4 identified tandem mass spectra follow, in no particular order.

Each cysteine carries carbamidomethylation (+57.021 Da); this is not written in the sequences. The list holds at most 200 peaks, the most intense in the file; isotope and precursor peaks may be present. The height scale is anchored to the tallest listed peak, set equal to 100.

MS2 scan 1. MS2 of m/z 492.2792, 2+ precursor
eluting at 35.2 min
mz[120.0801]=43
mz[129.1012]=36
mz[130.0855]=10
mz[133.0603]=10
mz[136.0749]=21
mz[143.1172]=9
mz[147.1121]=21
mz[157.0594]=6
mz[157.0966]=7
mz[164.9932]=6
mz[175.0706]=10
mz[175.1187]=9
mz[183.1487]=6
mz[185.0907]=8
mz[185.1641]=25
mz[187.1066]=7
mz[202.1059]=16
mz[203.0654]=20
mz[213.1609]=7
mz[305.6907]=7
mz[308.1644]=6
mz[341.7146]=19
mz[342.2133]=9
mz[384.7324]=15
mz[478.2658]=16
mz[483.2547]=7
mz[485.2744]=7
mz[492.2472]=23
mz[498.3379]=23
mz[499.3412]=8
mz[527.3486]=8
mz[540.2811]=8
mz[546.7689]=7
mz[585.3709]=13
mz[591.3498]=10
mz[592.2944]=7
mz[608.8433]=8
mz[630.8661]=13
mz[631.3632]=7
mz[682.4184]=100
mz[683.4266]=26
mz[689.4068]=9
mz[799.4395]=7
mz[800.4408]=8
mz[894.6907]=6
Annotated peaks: [(175.1187, "y1"), (498.3379, "y4"), (585.3709, "y5"), (682.4184, "y6"), (341.7146, "y6(2+)"), (203.0654, "b2"), (175.0706, "a2"), (342.2133, "y6(2+) isotope"), (499.3412, "y4 isotope"), (683.4266, "y6 isotope")]
Candidates, best first:
#1 SDVPSPLLR | very strong, 98%
Monoisotopic mass: 982.5447 Da; Protein match: Endoribonuclease dcr-1 (dcr-1, P34529); Residues: 1611-1619

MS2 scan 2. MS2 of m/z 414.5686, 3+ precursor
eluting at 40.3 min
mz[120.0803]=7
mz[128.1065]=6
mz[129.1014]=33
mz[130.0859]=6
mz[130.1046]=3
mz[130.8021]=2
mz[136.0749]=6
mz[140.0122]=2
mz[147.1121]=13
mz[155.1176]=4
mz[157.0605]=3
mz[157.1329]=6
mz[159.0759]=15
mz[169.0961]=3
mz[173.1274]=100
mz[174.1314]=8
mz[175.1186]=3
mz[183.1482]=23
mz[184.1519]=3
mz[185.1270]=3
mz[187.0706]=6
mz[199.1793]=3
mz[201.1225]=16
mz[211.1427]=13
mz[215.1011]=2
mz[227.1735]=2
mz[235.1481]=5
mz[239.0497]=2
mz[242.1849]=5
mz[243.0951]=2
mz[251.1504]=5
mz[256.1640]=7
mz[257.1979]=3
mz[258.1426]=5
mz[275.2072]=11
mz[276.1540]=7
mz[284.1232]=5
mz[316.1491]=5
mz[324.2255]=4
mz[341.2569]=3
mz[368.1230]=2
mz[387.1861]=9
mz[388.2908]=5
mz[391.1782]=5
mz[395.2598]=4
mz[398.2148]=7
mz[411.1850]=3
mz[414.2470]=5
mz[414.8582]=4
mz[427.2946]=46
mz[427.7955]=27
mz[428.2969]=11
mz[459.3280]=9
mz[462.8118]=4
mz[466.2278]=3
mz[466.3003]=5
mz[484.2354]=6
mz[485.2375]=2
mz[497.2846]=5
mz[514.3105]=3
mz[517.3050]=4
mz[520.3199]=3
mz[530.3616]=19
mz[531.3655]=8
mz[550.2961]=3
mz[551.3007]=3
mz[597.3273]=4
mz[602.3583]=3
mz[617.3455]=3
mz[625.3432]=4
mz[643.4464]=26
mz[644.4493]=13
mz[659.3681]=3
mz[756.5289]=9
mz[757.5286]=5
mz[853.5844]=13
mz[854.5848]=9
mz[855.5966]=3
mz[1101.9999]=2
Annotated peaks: [(147.1121, "y1"), (276.1540, "y2"), (391.1782, "y3"), (617.3455, "y5"), (251.1504, "b2"), (398.2148, "b3"), (497.2846, "b4"), (625.3432, "b5"), (129.1014, "y1-18"), (130.0859, "y1-17"), (258.1426, "y2-18"), (120.0803, "Imm-F"), (130.1046, "y1-18 isotope")]
Candidates, best first:
#1 LHFVQLIDEK | strong, 90%
Monoisotopic mass: 1240.6816 Da; Protein match: BRCA1-associated RING domain protein 1 (brd-1, Q21209); Residues: 485-494

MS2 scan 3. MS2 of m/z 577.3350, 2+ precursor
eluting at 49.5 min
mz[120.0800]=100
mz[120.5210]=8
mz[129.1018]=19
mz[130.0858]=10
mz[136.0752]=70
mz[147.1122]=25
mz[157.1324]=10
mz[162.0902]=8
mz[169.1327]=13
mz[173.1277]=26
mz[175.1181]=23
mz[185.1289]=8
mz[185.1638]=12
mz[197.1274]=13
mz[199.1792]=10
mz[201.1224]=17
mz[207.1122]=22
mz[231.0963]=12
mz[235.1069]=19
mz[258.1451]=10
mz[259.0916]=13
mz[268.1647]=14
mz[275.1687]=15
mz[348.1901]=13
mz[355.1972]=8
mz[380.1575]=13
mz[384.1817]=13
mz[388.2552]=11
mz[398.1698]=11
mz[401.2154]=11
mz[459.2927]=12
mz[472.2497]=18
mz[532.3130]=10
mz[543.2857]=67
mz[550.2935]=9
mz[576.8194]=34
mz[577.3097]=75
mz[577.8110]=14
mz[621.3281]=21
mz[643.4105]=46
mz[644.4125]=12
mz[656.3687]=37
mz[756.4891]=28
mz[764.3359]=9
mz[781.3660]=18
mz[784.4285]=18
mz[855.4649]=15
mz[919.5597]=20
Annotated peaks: [(147.1122, "y1"), (275.1687, "y2"), (388.2552, "y3"), (459.2927, "y4"), (643.4105, "y6"), (756.4891, "y7"), (919.5597, "y8"), (235.1069, "b2"), (398.1698, "b3"), (129.1018, "y1-18"), (130.0858, "y1-17"), (258.1451, "y2-17"), (380.1575, "b3-18"), (207.1122, "a2"), (157.1324, "internal LA-28"), (185.1289, "internal LA"), (348.1901, "internal YLA"), (120.0800, "Imm-F"), (136.0752, "Imm-Y"), (644.4125, "y6 isotope")]
Candidates, best first:
#1 FSYLALAIQK | very strong, 99%
Monoisotopic mass: 1152.6543 Da; Protein match: Autophagy-related protein 5 (atg-5, Q3V5I7); Residues: 40-49

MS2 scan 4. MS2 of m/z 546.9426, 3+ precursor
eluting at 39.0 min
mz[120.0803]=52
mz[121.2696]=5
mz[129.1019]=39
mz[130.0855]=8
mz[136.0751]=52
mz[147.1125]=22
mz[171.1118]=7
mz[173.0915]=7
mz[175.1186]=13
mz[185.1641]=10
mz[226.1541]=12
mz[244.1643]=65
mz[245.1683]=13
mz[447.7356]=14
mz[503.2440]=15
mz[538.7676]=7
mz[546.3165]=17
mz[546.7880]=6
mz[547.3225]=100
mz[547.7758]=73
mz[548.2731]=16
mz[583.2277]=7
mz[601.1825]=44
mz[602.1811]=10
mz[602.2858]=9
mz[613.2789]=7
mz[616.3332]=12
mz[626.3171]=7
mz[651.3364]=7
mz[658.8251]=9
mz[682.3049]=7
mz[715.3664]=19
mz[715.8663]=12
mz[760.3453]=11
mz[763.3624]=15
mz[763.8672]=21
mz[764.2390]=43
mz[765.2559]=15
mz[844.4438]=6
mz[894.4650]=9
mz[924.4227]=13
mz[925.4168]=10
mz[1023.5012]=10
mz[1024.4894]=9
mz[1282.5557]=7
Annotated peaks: [(147.1125, "y1"), (244.1643, "y2"), (503.2440, "y5"), (616.3332, "y6"), (844.4438, "y8"), (763.3624, "y15(2+)"), (171.1118, "b2"), (924.4227, "b9"), (1023.5012, "b10"), (129.1019, "y1-18"), (130.0855, "y1-17"), (226.1541, "y2-18"), (245.1683, "y2 isotope"), (763.8672, "y15(2+) isotope")]
Candidates, best first:
#1 IGDAAHMVEVLGSDPK | very strong, 99%
Monoisotopic mass: 1637.8083 Da; Protein match: Beta-Casp domain-containing protein (ints-9, Q95ZM2); Residues: 395-410

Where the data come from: The sample comes from Caenorhabditis elegans. Sample conditions: material: embryos; treatment: heat stress (26 °C); extract: GFP-Trap immunoprecipitation. enzyme=trypsin. How were the spectra acquired? On Orbitrap Exploris 480, using HCD.